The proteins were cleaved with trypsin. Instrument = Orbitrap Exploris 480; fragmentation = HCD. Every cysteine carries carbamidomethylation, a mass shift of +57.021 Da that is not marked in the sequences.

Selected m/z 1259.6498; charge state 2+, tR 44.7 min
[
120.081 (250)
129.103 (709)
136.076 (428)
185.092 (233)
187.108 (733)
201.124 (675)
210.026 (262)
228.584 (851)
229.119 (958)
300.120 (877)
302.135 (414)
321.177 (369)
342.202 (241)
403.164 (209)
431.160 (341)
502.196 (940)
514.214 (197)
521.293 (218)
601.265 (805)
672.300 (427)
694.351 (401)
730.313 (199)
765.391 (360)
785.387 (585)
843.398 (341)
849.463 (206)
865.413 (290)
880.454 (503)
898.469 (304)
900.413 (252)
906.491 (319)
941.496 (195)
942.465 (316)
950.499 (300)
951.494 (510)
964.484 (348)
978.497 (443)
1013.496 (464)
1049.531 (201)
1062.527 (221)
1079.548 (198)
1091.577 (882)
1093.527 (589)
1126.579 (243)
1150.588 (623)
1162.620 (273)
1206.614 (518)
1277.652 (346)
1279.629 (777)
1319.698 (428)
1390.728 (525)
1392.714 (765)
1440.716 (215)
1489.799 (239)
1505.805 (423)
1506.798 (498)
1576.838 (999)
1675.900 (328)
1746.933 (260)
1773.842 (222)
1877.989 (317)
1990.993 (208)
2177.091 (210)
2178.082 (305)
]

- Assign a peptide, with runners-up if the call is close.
  DLLPSDMAVALLEAQAGTGHIIDPA (prob. 0.99)

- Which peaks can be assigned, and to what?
  187.108,y_2
302.135,y_3
880.454,y_9
951.494,y_10
1079.548,y_11
1150.588,y_12
1279.629,y_13
1392.714,y_14
1505.805,y_15
1576.838,y_16
1675.900,y_17
1746.933,y_18
1877.989,y_19
2177.091,y_22
229.119,b_2
342.202,b_3
843.398,b_8
942.465,b_9
1013.496,b_10
1126.579,b_11
1990.993,b_20
1062.527,y_11-NH3
1206.614,b_24-NH3++
201.124,a_2
185.092,int PS
300.120,int PSD
431.160,int PSDM
502.196,int PSDMA
601.265,int PSDMAV
1506.798,y_15 13C
2178.082,y_22 13C

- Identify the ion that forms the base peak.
  m/z 1576.838 is labelled y_16, which refers to the last 16 residues (ALLEAQAGTGHIIDPA), charge 1+.

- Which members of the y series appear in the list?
  y2, y3, y9, y10, y11, y12, y13, y14, y15, y16, y17, y18, y19 and y22.

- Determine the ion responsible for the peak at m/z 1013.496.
  m/z 1013.496 is identified as b_10, representing the first 10 residues (DLLPSDMAVA), charge 1+.

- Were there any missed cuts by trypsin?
  No missed sites.